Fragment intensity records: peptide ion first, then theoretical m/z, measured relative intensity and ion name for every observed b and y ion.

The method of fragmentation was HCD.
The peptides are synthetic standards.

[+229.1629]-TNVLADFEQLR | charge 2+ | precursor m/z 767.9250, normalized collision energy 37
MZ 175.119 INT 49 [y1]; MZ 288.203 INT 8 [y2]; MZ 331.218 INT 25 [b1]; MZ 416.262 INT 28 [y3]; MZ 445.261 INT 39 [b2]
MZ 544.329 INT 47 [b3]; MZ 657.413 INT 35 [b4]; MZ 692.373 INT 100 [y5]; MZ 728.450 INT 22 [b5]; MZ 807.400 INT 11 [y6]
MZ 843.477 INT 89 [b6]; MZ 878.437 INT 19 [y7]; MZ 990.546 INT 14 [b7]; MZ 991.521 INT 32 [y8]; MZ 1090.589 INT 10 [y9]
MZ 1119.588 INT 22 [b8]; MZ 1204.632 INT 19 [y10]; MZ 1247.647 INT 11 [b9]

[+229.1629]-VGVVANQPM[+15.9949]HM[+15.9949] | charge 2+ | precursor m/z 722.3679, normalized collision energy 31
MZ 166.053 INT 9 [y1]; MZ 303.112 INT 68 [y2]; MZ 329.239 INT 21 [b1]; MZ 386.260 INT 7 [b2]; MZ 450.148 INT 4 [y3]
MZ 485.328 INT 30 [b3]; MZ 547.200 INT 41 [y4]; MZ 584.397 INT 37 [b4]; MZ 639.845 INT 30 [b10^2]; MZ 655.434 INT 27 [b5]
MZ 769.477 INT 38 [b6]; MZ 789.302 INT 3 [y6]; MZ 860.339 INT 3 [y7]; MZ 897.536 INT 100 [b7]; MZ 959.407 INT 2 [y8]
MZ 994.588 INT 4 [b8]; MZ 1058.476 INT 1 [y9]; MZ 1115.497 INT 2 [y10]; MZ 1141.624 INT 16 [b9]

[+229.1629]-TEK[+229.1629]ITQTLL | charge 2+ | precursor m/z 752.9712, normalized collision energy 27
MZ 245.186 INT 1 [y2]; MZ 331.218 INT 2 [b1]; MZ 346.234 INT 1 [y3]; MZ 460.260 INT 4 [b2]; MZ 465.805 INT 5 [b4^2]
MZ 474.292 INT 1 [y4]; MZ 516.329 INT 5 [b5^2]; MZ 580.358 INT 23 [b6^2]; MZ 630.882 INT 53 [b7^2]; MZ 687.424 INT 100 [b8^2]
MZ 817.518 INT 1 [b3]; MZ 930.602 INT 2 [b4]; MZ 1031.650 INT 1 [b5]; MZ 1045.682 INT 2 [y7]; MZ 1159.709 INT 1 [b6]

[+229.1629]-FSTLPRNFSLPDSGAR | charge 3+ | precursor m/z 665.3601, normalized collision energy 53
MZ 175.119 INT 76 [y1]; MZ 246.156 INT 5 [y2]; MZ 301.648 INT 1 [y6^2]; MZ 303.178 INT 7 [y3]; MZ 377.239 INT 31 [b1]
MZ 390.210 INT 100 [y4]; MZ 464.271 INT 37 [b2]; MZ 466.282 INT 4 [b6^2]; MZ 505.237 INT 6 [y5]; MZ 523.303 INT 3 [b7^2]
MZ 565.318 INT 48 [b3]; MZ 596.837 INT 2 [b8^2]; MZ 602.289 INT 14 [y6]; MZ 640.353 INT 3 [b9^2]; MZ 678.402 INT 19 [b4]
MZ 715.373 INT 4 [y7]; MZ 802.405 INT 2 [y8]; MZ 949.474 INT 1 [y9]

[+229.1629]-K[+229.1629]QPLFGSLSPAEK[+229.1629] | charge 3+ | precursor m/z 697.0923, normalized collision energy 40
MZ 294.218 INT 15 [b1^2]; MZ 337.208 INT 20 [y4^2]; MZ 358.247 INT 54 [b2^2]; MZ 376.276 INT 61 [y1]; MZ 406.773 INT 16 [b3^2]
MZ 463.315 INT 63 [b4^2]; MZ 505.318 INT 34 [y2]; MZ 536.850 INT 31 [b5^2]; MZ 565.360 INT 40 [b6^2]; MZ 576.355 INT 33 [y3]
MZ 587.428 INT 18 [b1]; MZ 608.876 INT 65 [b7^2]; MZ 665.418 INT 23 [b8^2]; MZ 673.408 INT 100 [y4]; MZ 708.934 INT 16 [b9^2]
MZ 715.487 INT 20 [b2]; MZ 760.440 INT 42 [y5]; MZ 873.524 INT 9 [y6]; MZ 925.624 INT 6 [b4]; MZ 960.556 INT 8 [y7]
MZ 1017.578 INT 21 [y8]; MZ 1072.692 INT 4 [b5]; MZ 1129.713 INT 6 [b6]; MZ 1164.646 INT 10 [y9]; MZ 1216.745 INT 11 [b7]
MZ 1374.783 INT 7 [y11]; MZ 1416.861 INT 5 [b9]

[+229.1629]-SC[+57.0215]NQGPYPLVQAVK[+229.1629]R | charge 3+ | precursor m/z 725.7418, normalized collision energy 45
MZ 175.119 INT 53 [y1]; MZ 317.202 INT 30 [b1]; MZ 415.774 INT 4 [y5^2]; MZ 477.233 INT 27 [b2]; MZ 532.377 INT 6 [y2]
MZ 570.377 INT 15 [y8^2]; MZ 591.276 INT 44 [b3]; MZ 631.445 INT 5 [y3]; MZ 702.482 INT 11 [y4]; MZ 719.334 INT 42 [b4]
MZ 776.356 INT 100 [b5]; MZ 830.541 INT 12 [y5]; MZ 873.409 INT 5 [b6]; MZ 929.609 INT 10 [y6]; MZ 1036.472 INT 25 [b7]
MZ 1042.693 INT 10 [y7]; MZ 1139.746 INT 32 [y8]; MZ 1302.810 INT 5 [y9]; MZ 1399.862 INT 4 [y10]; MZ 1456.884 INT 4 [y11]

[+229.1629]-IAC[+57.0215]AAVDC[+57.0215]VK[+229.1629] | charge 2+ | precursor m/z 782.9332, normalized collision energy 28
MZ 343.254 INT 87 [b1]; MZ 376.276 INT 100 [y1]; MZ 414.291 INT 50 [b2]; MZ 475.344 INT 19 [y2]; MZ 574.322 INT 45 [b3]
MZ 635.375 INT 84 [y3]; MZ 645.359 INT 40 [b4]; MZ 716.396 INT 58 [b5]; MZ 750.402 INT 49 [y4]; MZ 815.465 INT 39 [b6]
MZ 849.470 INT 21 [y5]; MZ 920.507 INT 33 [y6]; MZ 930.492 INT 65 [b7]; MZ 991.544 INT 26 [y7]; MZ 1090.522 INT 20 [b8]
MZ 1151.575 INT 25 [y8]; MZ 1189.591 INT 13 [b9]; MZ 1222.612 INT 60 [y9]